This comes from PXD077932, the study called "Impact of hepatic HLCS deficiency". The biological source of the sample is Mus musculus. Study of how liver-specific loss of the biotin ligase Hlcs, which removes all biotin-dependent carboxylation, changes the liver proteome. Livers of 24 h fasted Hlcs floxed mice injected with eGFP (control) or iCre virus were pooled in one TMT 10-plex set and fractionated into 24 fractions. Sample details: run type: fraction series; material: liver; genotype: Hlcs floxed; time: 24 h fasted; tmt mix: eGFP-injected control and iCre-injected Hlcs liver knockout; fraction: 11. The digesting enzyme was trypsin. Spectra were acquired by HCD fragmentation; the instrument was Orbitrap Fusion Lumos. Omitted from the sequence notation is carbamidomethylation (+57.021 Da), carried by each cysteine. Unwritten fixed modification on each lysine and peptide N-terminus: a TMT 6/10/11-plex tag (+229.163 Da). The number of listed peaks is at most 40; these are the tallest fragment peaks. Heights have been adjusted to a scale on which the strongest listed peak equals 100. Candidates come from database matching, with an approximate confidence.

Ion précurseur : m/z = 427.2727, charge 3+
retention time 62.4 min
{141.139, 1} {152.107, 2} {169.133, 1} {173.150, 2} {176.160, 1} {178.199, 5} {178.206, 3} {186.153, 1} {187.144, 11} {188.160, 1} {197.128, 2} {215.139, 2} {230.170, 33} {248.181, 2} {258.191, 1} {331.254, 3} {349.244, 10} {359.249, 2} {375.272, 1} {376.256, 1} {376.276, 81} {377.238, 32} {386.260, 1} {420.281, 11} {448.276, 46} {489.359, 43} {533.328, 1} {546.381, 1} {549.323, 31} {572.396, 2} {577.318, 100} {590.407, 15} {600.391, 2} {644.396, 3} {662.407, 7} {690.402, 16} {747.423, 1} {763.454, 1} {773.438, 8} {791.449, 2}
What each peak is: 376.276 (y_1), 489.359 (y_2), 590.407 (y_3), 377.238 (b_1), 448.276 (b_2), 577.318 (b_3), 690.402 (b_4), 791.449 (b_5), 359.249 (y_1-NH3), 572.396 (y_3-H2O), 773.438 (b_5-H2O), 349.244 (a_1), 420.281 (a_2), 549.323 (a_3), 662.407 (a_4), 763.454 (a_5), 187.144 (int LT-CO), 197.128 (int LT-H2O), 215.139 (int LT), 230.170 (whole tag)
Putative peptide: FAELTLK - 99%
PTMs: only the fixed ones
Calculated monoisotopic mass: 1278.7953 Da
Share of listed intensity explained: 93%
Bond coverage: 6 of 6
Source protein: Cytosolic 10-formyltetrahydrofolate dehydrogenase (Aldh1l1, Q8R0Y6)
Measured neutral mass: 1278.796 Da